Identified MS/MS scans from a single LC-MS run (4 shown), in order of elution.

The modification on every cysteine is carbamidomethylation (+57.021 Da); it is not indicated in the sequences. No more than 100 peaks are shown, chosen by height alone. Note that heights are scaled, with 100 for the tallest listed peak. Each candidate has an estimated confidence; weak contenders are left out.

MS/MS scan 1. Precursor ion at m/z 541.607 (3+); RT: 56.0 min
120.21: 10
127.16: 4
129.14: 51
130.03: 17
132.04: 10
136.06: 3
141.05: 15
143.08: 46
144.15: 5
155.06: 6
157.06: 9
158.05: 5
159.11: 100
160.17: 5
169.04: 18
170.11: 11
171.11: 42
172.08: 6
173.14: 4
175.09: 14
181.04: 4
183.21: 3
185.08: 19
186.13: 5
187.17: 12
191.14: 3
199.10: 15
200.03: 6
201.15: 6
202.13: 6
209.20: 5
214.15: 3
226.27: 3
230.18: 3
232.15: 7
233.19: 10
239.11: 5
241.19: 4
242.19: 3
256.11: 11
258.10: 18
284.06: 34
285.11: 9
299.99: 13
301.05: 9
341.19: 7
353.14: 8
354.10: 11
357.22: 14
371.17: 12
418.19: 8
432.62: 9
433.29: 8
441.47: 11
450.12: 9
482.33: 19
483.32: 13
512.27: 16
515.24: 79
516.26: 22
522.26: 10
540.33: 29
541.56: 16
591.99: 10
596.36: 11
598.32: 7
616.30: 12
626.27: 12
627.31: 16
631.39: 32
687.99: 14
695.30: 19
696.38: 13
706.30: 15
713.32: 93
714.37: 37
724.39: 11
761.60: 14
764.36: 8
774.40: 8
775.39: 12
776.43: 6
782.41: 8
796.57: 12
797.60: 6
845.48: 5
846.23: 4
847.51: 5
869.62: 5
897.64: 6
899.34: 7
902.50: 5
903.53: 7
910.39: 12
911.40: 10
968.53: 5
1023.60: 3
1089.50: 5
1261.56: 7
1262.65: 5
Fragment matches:
mz,ion
175.09,y1 +R
232.15,y2 +G
418.19,y3 +W
515.24,y4 +P
258.10,y4^2
616.30,y5 +T
713.32,y6 +P
357.22,y6^2
899.34,y7 +W
450.12,y7^2
724.39,b8
910.39,b9 +W
157.06,y1-18
214.15,y2-18
695.30,y6-18
968.53,y8-18
239.11,b3-18
522.26,b6-18
512.27,a6
129.14,b2 or b3^2
159.11,imm. W
516.26,y4 iso1
714.37,y6 iso1
Best candidate: GAKPGEPSWPTPWGR (prob. 98%)
Modifications: none
Calculated monoisotopic mass: 1621.8001 Da
Intensity explained: 41%
Cleavages seen: 7 of 14
Order not shown by the fragments: G1-S8

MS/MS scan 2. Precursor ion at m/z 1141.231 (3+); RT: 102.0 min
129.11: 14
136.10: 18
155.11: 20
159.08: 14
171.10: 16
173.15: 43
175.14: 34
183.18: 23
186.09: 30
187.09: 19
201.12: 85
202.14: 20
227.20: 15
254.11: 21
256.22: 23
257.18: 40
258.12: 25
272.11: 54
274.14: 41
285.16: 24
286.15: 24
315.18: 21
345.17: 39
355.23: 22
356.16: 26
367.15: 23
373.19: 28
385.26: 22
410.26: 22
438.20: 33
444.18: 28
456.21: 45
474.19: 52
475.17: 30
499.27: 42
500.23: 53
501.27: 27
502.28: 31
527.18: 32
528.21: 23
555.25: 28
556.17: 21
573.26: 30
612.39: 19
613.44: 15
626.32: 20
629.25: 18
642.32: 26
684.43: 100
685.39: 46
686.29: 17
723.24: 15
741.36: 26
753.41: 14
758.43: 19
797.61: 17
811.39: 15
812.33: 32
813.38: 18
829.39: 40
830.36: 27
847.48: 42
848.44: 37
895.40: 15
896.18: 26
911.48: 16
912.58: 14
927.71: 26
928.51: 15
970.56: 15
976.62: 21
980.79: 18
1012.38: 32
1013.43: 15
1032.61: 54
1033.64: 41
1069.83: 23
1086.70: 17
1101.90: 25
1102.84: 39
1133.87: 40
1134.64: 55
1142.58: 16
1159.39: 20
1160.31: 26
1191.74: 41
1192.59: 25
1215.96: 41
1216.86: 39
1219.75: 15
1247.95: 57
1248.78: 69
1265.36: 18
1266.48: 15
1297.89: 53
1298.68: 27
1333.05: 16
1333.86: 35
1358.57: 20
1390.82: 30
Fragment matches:
mz,ion
175.14,y1 +R
274.14,y2 +V
345.17,y3 +A
684.43,y6 +PLE
847.48,y7 +Y
1032.61,y9 +GK
753.41,y14^2
976.62,y18^2
1012.38,y19^2 +A
1069.83,y20^2 +D
1133.87,y22^2 +GA
1247.95,y24^2 +LD
201.12,b2 +AE
272.11,b3 +A
573.26,b6 +SDV
758.43,b8 +AN
829.39,b9 +A
1102.84,b23^2
256.22,y2-18
183.18,b2-18
254.11,b3-18
456.21,b5-18
555.25,b6-18
626.32,b7-18
741.36,b8-17
811.39,b9-18
812.33,b9-17
173.15,a2
474.19,b5 or y4
136.10,imm. Y
685.39,y6 iso1
813.38,b9-17 iso1
830.36,b9 iso1
1033.64,y9 iso1
Best candidate: AEASDVANAVLDGADAVM(ox)LSGETSVGKYPLEAVR (prob. 98%)
Modifications: oxidation on M18
Calculated monoisotopic mass: 3420.6719 Da
Intensity explained: 43%
Cleavages seen: 18 of 33
Order not shown by the fragments: A1-E2, S4-V6, A7-N8, L11-D12, G13-A14, V17-S20, G21-T23, S24-V25, G26-K27, P29-E31

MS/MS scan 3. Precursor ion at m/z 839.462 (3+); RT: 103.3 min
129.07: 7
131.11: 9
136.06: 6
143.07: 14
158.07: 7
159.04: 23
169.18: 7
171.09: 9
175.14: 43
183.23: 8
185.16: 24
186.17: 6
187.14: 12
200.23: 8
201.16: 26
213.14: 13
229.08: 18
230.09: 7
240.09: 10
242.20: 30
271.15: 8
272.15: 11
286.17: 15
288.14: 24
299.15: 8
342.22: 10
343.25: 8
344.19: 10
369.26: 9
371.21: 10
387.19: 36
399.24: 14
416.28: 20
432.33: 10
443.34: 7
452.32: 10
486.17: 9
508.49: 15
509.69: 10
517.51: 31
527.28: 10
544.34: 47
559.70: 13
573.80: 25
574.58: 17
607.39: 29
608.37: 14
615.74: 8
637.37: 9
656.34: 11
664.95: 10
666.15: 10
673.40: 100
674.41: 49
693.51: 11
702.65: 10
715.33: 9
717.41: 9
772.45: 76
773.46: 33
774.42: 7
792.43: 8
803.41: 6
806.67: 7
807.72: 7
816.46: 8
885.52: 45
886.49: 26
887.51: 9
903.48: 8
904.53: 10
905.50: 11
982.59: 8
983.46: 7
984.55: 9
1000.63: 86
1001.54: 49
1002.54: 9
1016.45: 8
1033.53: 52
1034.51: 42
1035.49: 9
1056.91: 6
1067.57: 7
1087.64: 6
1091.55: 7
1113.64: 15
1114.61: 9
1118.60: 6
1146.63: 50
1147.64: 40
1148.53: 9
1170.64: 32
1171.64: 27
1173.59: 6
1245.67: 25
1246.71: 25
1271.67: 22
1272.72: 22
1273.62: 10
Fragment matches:
mz,ion
175.14,y1 +R
288.14,y2 +I
416.28,y3 +Q
544.34,y4 +Q
673.40,y5 +E
772.45,y6 +V
387.19,y6^2
885.52,y7 +L
443.34,y7^2
1000.63,y8 +D
1113.64,y9 +I
1170.64,y10 +G
1271.67,y11 +T
242.20,b2 +LQ
607.39,b5 +VEH
803.41,b7 +PV
904.53,b8 +T
1033.53,b9 +E
517.51,b9^2
1146.63,b10 +L
573.80,b10^2
1245.67,b11 +V
702.65,b13^2 +TG
816.46,b15^2 +ID
158.07,y1-17
271.15,y2-17
399.24,y3-17
527.28,y4-17
656.34,y5-17
982.59,y8-18
664.95,b12-18^2
693.51,b13-18^2
1118.60,a10
608.37,b5 iso1
674.41,y5 iso1
773.46,y6 iso1
1001.54,y8 iso1
1034.51,b9 iso1
1114.61,y9 iso1
1147.64,b10 iso1
Best candidate: LQVEHPVTELVTGIDLVEQQIR (prob. 99%)
Modifications: none
Calculated monoisotopic mass: 2515.3646 Da
Intensity explained: 63%
Cleavages seen: 17 of 21
Order not shown by the fragments: L1-Q2, V3-H5, P6-V7

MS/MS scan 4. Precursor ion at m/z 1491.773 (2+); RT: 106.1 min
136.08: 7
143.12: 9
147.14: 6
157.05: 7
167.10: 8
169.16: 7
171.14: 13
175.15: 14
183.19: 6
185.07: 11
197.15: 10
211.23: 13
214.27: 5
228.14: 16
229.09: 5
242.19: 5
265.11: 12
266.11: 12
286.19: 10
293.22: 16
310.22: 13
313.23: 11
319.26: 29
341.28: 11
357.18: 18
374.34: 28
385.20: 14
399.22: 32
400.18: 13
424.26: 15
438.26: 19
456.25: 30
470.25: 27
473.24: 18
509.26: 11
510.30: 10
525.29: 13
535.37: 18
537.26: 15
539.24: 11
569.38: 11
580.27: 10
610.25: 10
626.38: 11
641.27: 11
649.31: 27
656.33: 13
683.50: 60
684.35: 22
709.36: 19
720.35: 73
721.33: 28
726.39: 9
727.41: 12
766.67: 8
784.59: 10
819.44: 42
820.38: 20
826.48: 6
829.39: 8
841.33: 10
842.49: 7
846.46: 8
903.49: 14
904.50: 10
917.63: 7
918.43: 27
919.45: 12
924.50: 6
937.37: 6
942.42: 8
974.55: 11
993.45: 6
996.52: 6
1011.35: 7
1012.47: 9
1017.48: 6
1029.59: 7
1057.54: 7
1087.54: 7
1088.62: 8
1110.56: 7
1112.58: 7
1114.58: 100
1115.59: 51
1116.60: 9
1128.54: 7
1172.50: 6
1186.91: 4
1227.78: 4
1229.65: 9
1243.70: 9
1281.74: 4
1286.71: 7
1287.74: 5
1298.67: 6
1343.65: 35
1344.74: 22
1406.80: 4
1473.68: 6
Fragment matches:
mz,ion
175.15,y1 +R
319.26,y3 +GS
535.37,y5 +SE
649.31,y6 +N
720.35,y7 +A
819.44,y8 +V
918.43,y9 +V
1017.48,y10 +V
1114.58,y11 +P
1229.65,y12 +D
1286.71,y13 +G
1343.65,y14 +G
1406.80,y29^2
171.14,b2 +AV
228.14,b3 +G
341.28,b4 +I
456.25,b5 +D
569.38,b6 +L
626.38,b7 +G
727.41,b8 +T
942.42,b10 +TN
1029.59,b11 +S
1227.78,b13 +VV
1298.67,b14 +A
157.05,y1-18
438.26,b5-18
709.36,b8-18
924.50,b10-18
1012.47,b11-17
1110.56,b12-18
1281.74,b14-17
143.12,a2
313.23,a4
721.33,y7 iso1
820.38,y8 iso1
919.45,y9 iso1
1115.59,y11 iso1
1287.74,y13 iso1
1344.74,y14 iso1
Best candidate: AVGIDLGTTNSVVAVLEGGDPVVVANSEGSR (prob. 99%)
Modifications: none
Calculated monoisotopic mass: 2981.5306 Da
Intensity explained: 52%
Cleavages seen: 23 of 30
Order not shown by the fragments: A1-V2, T9-N10, V15-E17, S27-E28, G29-S30

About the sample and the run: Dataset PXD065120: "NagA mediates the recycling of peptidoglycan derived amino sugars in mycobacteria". The sample is from Mycolicibacterium smegmatis. Conditions of this sample: material: whole cells; medium: Middlebrook 7H9; time: mid-exponential phase (OD600 0.8); genotype: nagA deletion mutant. Protease for the digest: trypsin. MS used: Orbitrap Fusion. The fragment scans are low resolution (about ±0.5 m/z).